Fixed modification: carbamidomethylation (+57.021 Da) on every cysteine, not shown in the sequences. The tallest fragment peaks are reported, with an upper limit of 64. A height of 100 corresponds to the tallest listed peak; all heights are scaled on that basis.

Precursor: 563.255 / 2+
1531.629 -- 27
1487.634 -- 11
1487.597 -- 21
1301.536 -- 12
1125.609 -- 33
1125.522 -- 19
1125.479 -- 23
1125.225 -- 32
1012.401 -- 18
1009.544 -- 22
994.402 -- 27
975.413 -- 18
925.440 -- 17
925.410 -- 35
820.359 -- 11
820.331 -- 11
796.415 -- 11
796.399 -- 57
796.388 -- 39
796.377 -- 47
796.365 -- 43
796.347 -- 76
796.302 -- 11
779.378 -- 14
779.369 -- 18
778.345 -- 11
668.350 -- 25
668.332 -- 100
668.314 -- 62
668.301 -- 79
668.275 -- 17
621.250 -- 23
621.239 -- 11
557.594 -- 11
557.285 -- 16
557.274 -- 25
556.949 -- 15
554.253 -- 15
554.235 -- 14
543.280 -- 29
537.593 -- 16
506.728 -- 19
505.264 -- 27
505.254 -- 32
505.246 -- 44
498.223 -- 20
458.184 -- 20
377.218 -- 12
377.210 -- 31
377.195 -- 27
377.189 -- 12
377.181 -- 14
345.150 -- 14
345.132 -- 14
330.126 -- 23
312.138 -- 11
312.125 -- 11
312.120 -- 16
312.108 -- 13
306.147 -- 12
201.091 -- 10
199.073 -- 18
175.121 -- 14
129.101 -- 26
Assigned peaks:
| m/z | ion |
|---|---|
| 175.121 | y1 |
| 377.195 | y3 |
| 505.254 | y4 |
| 668.314 | y5 |
| 796.377 | y6 |
| 925.410 | y7 |
| 506.728 | y8(2+) |
| 201.091 | b2 |
| 330.126 | b3 |
| 458.184 | b4 |
| 621.250 | b5 |
| 820.359 | b7 |
| 498.223 | y8-NH3(2+) |
| 312.120 | b3-H2O |
| 554.253 | p-H2O(2+) |
Sequence: (ac)-ASEQYQAMR
Match confidence: 0.99
Formula: C46H72N14O17S
Calculated monoisotopic mass: 1124.4921 Da
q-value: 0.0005
Protein: Late embryogenesis abundant protein D-19 (P09443)
Protein positions: 2-10
Organism: Gossypium hirsutum
Observed mass: 1124.495 Da

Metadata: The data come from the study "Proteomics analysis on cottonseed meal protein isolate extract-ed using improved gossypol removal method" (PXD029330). Sample: Gossypium hirsutum. Protease for the digest: trypsin. The peptides were measured on TripleTOF 6600.